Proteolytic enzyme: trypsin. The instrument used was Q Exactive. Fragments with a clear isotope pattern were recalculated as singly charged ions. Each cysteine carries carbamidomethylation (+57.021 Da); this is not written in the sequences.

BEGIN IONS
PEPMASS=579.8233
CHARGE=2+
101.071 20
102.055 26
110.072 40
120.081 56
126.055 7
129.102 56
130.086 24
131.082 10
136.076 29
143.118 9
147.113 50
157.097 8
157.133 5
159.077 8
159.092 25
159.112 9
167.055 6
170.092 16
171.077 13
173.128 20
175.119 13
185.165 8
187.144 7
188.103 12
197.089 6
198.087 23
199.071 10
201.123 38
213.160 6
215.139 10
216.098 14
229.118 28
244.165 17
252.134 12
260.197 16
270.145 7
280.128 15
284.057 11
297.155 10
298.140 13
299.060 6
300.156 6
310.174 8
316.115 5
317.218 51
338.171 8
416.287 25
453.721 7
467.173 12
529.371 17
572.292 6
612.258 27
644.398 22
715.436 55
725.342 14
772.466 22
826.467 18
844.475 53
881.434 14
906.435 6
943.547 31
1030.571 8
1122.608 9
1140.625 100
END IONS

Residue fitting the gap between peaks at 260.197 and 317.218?
Spacing 57.021 -> glycine (G), residue mass 57.021.

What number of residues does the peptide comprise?
Number of residues: 11.

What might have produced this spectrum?
QSVEADIVGLK
Confidence: secure, 99%
Could also be: none in contention

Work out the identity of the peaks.
* 147.113 = y1
* 260.197 = y2
* 317.218 = y3
* 416.287 = y4
* 529.371 = y5
* 644.398 = y6
* 715.436 = y7
* 844.475 = y8
* 943.547 = y9
* 1030.571 = y10
* 216.098 = b2
* 129.102 = y1-H2O
* 130.086 = y1-NH3
* 826.467 = y8-H2O
* 198.087 = b2-H2O
* 199.071 = b2-NH3
* 297.155 = b3-H2O
* 298.140 = b3-NH3
* 612.258 = b6-H2O
* 725.342 = b7-H2O
* 881.434 = b9-H2O
* 101.071 = a1
* 188.103 = a2
* 157.097 = internal VG
* 185.165 = internal IV-CO
* 201.123 = internal VE-CO
* 213.160 = internal IV
* 229.118 = internal VE
* 300.156 = internal VEA
* 316.115 = internal EAD
* 102.055 = Imm-E

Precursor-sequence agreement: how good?
The m/z should be 579.8219 in theory, so the error is +2.5 ppm.

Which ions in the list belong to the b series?
b2.

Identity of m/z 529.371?
Peak at m/z 529.371, assigned y5: the last 5 residues (IVGLK), charge 1+.

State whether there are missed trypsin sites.
No missed sites.